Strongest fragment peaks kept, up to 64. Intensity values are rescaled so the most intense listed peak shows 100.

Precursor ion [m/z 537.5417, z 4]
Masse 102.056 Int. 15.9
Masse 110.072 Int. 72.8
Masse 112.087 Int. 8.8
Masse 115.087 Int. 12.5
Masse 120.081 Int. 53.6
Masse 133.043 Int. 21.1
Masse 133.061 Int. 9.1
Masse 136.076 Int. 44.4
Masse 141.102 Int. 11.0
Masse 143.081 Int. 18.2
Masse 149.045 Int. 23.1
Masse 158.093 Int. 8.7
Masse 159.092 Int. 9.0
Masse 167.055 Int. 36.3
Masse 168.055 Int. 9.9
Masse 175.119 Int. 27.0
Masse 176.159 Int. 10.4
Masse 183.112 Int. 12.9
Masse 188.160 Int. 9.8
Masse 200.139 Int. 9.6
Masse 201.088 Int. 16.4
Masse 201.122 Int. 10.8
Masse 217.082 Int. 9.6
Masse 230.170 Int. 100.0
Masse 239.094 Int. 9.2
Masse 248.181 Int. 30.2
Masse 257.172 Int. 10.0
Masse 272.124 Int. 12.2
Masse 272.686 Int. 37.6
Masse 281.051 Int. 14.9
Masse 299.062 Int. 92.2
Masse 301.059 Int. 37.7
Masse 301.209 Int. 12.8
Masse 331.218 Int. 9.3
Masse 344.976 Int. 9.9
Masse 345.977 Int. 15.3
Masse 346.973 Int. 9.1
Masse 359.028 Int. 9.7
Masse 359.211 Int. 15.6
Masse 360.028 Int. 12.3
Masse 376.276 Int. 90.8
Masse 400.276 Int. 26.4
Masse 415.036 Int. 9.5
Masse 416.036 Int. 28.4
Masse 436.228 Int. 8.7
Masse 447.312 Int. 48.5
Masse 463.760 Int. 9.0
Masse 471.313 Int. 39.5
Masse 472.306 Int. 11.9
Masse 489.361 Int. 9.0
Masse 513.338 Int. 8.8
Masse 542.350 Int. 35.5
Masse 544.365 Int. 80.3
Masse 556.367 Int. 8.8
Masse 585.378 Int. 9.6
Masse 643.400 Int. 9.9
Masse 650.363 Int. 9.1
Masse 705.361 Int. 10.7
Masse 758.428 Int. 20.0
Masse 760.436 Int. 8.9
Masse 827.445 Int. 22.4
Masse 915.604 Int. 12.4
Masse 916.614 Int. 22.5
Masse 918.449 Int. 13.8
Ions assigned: 376.276 [y1+], 447.312 [y2+], 544.365 [y3+], 272.686 [y3++], 760.436 [y5+], 301.209 [b1+], 400.276 [b2+], 471.313 [b3+], 542.350 [b4+], 643.400 [b5+], 758.428 [b6+], 918.449 [b7+], 272.124 [AAE internal], 102.056 [E immonium], 133.043 [C(cam) immonium], 230.170 [whole tag]
Interpretation: [TMT6plex]-AVAATDC[Carbamidomethyl]VAAEVTDPAK[TMT6plex] [firm]
Modifications: a TMT 6/10/11-plex tag on the N-terminus, carbamidomethylation on C7 and a TMT 6/10/11-plex tag on K17
Molecular formula: C86[13C]8H157N21[15N]2O31S
Precursor error: +1.5 ppm
Explained intensity: 39%
Bond coverage: 11 of 16
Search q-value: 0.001
From protein: Alpha-2-HS-glycoprotein (AHSG, A0A8C0P2U0)
Species: Canis lupus
Neutral mass: 2146.138 Da
Cleavage: one end was not made by the enzyme
Order not shown by the fragments: V8-V12, T13-D14

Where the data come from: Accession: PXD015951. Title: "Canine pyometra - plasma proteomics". Biological source: Canis lupus familiaris. Recorded for this sample: material: blood plasma. Proteins were digested with trypsin. Measured on Q Exactive Plus.